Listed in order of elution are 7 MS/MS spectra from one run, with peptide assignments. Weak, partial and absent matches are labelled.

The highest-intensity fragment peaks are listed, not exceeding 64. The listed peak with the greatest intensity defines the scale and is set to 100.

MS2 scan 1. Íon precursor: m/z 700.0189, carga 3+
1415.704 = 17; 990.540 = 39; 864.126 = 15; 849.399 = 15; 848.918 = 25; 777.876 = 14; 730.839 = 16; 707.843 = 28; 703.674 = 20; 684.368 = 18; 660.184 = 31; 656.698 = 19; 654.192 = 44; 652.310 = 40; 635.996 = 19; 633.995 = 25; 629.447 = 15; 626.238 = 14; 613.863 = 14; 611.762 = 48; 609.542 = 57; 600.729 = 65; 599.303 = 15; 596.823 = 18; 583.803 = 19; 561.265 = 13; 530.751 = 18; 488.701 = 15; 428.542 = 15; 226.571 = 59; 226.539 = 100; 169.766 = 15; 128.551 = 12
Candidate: VREQLNLHHGDDPANPTGK
Match probability: 0.60
Runners-up: anything else (prob. 0.40)
Observed mass: 2097.035 Da
Annotated peaks: [(990.540, "b8"), (707.843, "b12 2+"), (848.918, "b15 2+"), (583.803, "b10-H2O 2+"), (684.368, "y7")]

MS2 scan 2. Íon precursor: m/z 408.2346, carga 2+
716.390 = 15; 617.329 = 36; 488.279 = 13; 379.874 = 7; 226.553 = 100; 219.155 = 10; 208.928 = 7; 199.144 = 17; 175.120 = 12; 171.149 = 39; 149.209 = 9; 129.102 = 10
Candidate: VVEEALR
Match probability: 0.95
Modifications: none; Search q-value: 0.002; Observed mass: 814.455 Da; Order not fixed by the main ion series: E4-L6
Annotated peaks: [(171.149, "a2"), (617.329, "y5"), (199.144, "b2"), (716.390, "y6"), (488.279, "y4"), (175.120, "y1")]

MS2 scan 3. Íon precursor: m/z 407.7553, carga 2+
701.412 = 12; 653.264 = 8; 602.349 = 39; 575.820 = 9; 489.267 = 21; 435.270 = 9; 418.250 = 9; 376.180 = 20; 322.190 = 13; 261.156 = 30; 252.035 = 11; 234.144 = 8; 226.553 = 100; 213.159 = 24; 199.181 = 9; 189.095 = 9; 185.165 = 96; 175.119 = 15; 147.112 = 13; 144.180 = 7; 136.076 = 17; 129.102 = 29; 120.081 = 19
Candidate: LVILDNK
Match probability: 0.98
Modifications: none; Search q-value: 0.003; Protein's organism: Fervidobacterium changbaicum; Observed mass: 813.496 Da; Order not fixed by the main ion series: none
Annotated peaks: [(185.165, "a2"), (602.349, "y5"), (261.156, "y2"), (129.102, "y1-H2O"), (213.159, "b2"), (489.267, "y4"), (376.180, "y3"), (147.112, "y1"), (701.412, "y6")]

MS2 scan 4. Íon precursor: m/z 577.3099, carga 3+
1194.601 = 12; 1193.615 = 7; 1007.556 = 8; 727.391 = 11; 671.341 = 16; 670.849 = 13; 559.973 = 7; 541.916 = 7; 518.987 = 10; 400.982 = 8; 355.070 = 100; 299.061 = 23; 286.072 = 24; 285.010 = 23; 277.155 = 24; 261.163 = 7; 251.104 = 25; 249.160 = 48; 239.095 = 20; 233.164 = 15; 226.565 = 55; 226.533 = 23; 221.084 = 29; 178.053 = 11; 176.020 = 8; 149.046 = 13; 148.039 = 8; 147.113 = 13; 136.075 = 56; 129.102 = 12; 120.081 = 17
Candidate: YLIFADEAEKAGFKK
Match probability: 0.90
Modifications: none; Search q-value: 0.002; Observed mass: 1728.908 Da; Order not fixed by the main ion series: Y1-L2, A5-D6, E7-K14
Annotated peaks: [(136.075, "Y immonium"), (249.160, "a2"), (277.155, "b2"), (120.081, "F immonium"), (147.113, "y1"), (670.849, "y12 2+"), (129.102, "y1-H2O"), (727.391, "y13 2+"), (1007.556, "y9"), (1193.615, "y11")]

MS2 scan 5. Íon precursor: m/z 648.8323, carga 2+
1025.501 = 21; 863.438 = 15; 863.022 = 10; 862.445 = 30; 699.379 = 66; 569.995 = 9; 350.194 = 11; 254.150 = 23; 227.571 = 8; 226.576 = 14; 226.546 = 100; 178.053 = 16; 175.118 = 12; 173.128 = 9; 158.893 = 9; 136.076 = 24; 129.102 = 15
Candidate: ASLYYPQELGR
Match probability: 0.90
Modifications: none; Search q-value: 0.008; Observed mass: 1295.650 Da; Order not fixed by the main ion series: A1-L3, P6-G10
Annotated peaks: [(699.379, "y6"), (862.445, "y7"), (136.076, "Y immonium"), (254.150, "b3-H2O"), (1025.501, "y8"), (175.118, "y1"), (350.194, "y6 2+")]

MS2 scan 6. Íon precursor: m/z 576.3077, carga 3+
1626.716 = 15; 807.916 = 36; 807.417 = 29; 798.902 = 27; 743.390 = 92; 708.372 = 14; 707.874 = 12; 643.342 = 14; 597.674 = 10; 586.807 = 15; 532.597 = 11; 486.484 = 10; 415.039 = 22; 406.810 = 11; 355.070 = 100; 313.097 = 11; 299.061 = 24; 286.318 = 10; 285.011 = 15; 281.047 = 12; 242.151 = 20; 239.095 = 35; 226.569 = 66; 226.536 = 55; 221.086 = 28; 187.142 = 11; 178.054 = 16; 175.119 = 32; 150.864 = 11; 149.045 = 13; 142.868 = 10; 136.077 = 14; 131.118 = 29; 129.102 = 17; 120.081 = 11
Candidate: no reliable match
Observed mass: 1725.901 Da

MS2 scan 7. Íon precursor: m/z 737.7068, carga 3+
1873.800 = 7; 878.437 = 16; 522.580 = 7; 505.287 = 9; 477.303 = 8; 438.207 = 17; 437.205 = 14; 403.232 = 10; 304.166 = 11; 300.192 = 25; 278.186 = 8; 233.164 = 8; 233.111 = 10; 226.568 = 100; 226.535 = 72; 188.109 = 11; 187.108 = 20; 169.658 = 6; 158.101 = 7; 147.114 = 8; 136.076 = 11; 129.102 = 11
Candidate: no peptide assigned
Observed mass: 2210.099 Da

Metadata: The sample derives from Fervidobacterium changbaicum. Sample conditions: strain: CBS-1; genome: CP026721. Peptides were produced with trypsin as the protease. The instrument in this experiment was Orbitrap Exploris 480.